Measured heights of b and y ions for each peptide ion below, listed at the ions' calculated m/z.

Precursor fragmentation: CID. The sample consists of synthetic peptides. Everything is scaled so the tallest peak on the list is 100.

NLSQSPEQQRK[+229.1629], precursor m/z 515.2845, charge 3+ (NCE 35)
[658.860] 100 y9^2
[615.344] 31 y8^2
[551.314] 23 y7^2
[228.134] 10 b2
[507.798] 9 y6^2
[660.435] 6 y3
[315.166] 2 b3
[530.257] 2 b5
[376.276] 1 y1
[394.751] 1 y4^2
[443.225] 1 b4

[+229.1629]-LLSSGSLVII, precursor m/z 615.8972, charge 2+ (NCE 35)
[986.608] 100 b8
[245.186] 38 y2
[601.392] 24 y6
[887.540] 14 b7
[456.338] 10 b2
[457.338] 10 y4
[344.254] 5 y3
[543.370] 5 b3
[544.370] 5 y5
[888.540] 5 y9
[1099.692] 5 b9

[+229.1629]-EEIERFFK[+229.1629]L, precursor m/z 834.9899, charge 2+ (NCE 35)
[769.443] 100 b8^2
[655.887] 70 y8^2
[730.382] 36 b4
[939.598] 34 y5
[591.366] 32 y7^2
[783.497] 25 y4
[488.255] 22 b2
[1181.724] 18 y7
[489.360] 14 y2
[470.303] 11 y5^2
[601.339] 11 b3
[636.428] 11 y3
[886.483] 11 b5
[359.213] 9 b1
[1180.620] 9 b7
[1310.767] 8 y8
[1068.640] 6 y6
[590.814] 4 b7^2
[1033.552] 4 b6
[534.824] 2 y6^2

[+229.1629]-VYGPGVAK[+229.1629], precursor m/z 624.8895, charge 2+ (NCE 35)
[920.540] 100 y7
[757.477] 69 y6
[700.456] 57 y5
[329.239] 53 b1
[492.302] 52 b2
[549.323] 52 b3
[447.313] 43 y2
[376.276] 35 y1
[603.403] 29 y4
[802.466] 21 b6
[873.503] 15 b7
[546.381] 14 y3
[703.398] 7 b5
[302.205] 4 y4^2
[350.731] 3 y5^2
[460.774] 2 y7^2
[646.376] 1 b4

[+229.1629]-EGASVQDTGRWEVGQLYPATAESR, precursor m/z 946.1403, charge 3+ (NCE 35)
[960.982] 100 y17^2
[916.457] 66 b7
[1053.526] 32 b17^2
[910.458] 30 y16^2
[1288.135] 26 b22^2
[1239.604] 20 y23^2
[773.378] 19 b12^2
[915.453] 19 b15^2
[731.368] 16 y7
[894.432] 15 y8
[1291.664] 14 y12
[971.995] 12 b16^2
[1175.575] 11 y21^2
[881.947] 10 y15^2
[1192.596] 9 y11
[801.430] 8 b6
[851.423] 8 b14^2
[1082.525] 7 y19^2
[1331.651] 7 b23^2
[1018.495] 6 y18^2
[487.271] 5 b3
[504.261] 5 y9^2
[646.336] 5 y12^2
[1132.059] 5 y20^2
[1137.571] 5 b19^2
[1188.095] 5 b20^2
[359.213] 4 b1
[416.234] 4 b2
[708.857] 4 b11^2
[822.913] 4 b13^2
[1074.526] 4 b9
[1102.053] 4 b18^2
[1211.093] 4 y22^2
[615.817] 3 b10^2
[673.372] 3 b5
[1007.516] 3 y9
[1017.505] 3 b8
[1135.574] 3 y10
[1223.614] 3 b21^2
[1420.707] 3 y13
[1545.750] 3 b12
[563.278] 2 y5
[1606.786] 2 y14
[366.188] 1 y7^2
[462.231] 1 y4
[568.291] 1 y10^2
[574.303] 1 b4
[1644.818] 1 b13

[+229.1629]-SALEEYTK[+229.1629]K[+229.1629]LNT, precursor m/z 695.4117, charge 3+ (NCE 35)
[663.413] 100 y7^2
[759.409] 56 b5
[884.516] 52 y11^2
[630.366] 44 b4
[848.998] 41 y10^2
[792.456] 37 y9^2
[727.935] 33 y8^2
[581.882] 22 y6^2
[388.239] 19 b2
[501.323] 19 b3
[531.358] 19 y5^2
[922.472] 19 b6
[317.202] 15 b1
[704.450] 15 y4
[869.521] 11 b9^2
[926.063] 11 b10^2
[1023.520] 7 b7
[1061.708] 7 y5
[1162.756] 4 y6

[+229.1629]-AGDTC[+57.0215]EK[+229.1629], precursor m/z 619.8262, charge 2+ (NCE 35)
[473.256] 100 b3
[766.397] 91 y4
[376.276] 32 y1
[881.424] 17 y5
[863.377] 16 b6
[938.445] 16 y6
[301.207] 10 b1
[574.303] 10 b4
[505.318] 9 y2
[665.349] 7 y3
[358.229] 4 b2
[734.334] 3 b5

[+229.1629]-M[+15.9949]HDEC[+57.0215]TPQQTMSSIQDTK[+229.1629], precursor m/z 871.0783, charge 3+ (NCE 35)
[720.409] 100 y4
[796.911] 62 y12^2
[1007.557] 60 y7
[1019.412] 52 b6
[1010.442] 45 b15^2
[920.525] 42 y6
[737.319] 36 b10^2
[1067.956] 36 b16^2
[592.350] 34 y3
[846.355] 34 b12^2
[833.493] 32 y5
[477.323] 30 y2
[802.839] 26 b11^2
[1138.598] 25 y8
[686.795] 24 b9^2
[1239.645] 18 y9
[1118.479] 15 b17^2
[847.435] 14 y13^2
[622.766] 13 b8^2
[376.276] 12 y1
[946.413] 12 b14^2
[918.365] 10 b5
[629.291] 9 b3
[758.334] 9 b4
[1244.524] 9 b8
[510.210] 6 b6^2
[889.871] 6 b13^2
[684.356] 4 y10^2
[991.972] 4 y15^2
[1367.704] 4 y10
[377.206] 3 b1
[504.282] 3 y7^2
[514.265] 3 b2
[620.326] 3 y9^2
[748.385] 3 y11^2
[1116.465] 3 b7
[1372.582] 3 b9
[379.671] 2 b4^2
[459.686] 2 b5^2
[569.802] 2 y8^2
[927.450] 2 y14^2
[1049.485] 2 y16^2
[1118.015] 2 y17^2
[1473.630] 2 b10
[1592.815] 2 y12
[558.736] 1 b7^2
[1495.762] 1 y11

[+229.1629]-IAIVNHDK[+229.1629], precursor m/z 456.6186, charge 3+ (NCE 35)
[491.303] 100 y2
[314.684] 85 y3^2
[376.276] 67 y1
[740.487] 66 b5
[496.790] 61 b7^2
[626.444] 43 b4
[527.375] 41 b3
[628.362] 31 y3
[371.706] 30 y4^2
[439.276] 26 b6^2
[742.405] 10 y4
[414.291] 9 b2
[421.240] 9 y5^2
[513.301] 4 y7^2
[343.254] 3 b1
[477.782] 1 y6^2